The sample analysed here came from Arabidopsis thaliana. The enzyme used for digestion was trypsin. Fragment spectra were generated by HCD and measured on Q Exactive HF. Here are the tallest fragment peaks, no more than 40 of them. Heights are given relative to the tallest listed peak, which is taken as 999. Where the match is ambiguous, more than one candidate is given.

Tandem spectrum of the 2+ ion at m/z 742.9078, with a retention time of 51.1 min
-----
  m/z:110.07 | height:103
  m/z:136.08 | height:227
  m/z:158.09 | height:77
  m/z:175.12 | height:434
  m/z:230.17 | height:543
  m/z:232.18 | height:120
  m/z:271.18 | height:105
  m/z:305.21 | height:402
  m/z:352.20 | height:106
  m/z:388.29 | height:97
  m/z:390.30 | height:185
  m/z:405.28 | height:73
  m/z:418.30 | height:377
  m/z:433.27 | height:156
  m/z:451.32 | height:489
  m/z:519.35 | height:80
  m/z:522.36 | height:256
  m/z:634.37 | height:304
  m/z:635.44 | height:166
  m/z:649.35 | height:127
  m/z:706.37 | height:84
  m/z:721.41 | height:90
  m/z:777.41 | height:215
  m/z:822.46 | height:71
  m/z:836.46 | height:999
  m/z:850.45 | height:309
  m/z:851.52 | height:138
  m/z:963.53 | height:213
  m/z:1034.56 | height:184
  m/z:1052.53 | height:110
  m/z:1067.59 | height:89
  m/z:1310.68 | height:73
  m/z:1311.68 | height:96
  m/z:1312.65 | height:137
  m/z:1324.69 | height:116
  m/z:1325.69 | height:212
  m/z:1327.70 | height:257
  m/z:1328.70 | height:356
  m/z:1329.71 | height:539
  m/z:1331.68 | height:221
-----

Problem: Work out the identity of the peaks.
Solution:
y8	836.46
y1	175.12
intact tag	305.21
Imm-Y	136.08
b5	777.41
b1	433.27
b3	649.35
y10	1052.53
y2-NH3	271.18
b10 13C	1311.68
b4	706.37
y1-NH3	158.09
a1	405.28
b10	1310.68

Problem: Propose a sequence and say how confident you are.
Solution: [TMTpro]-QTDGALSGYIR
Confidence: 0.99
Other candidates: n/a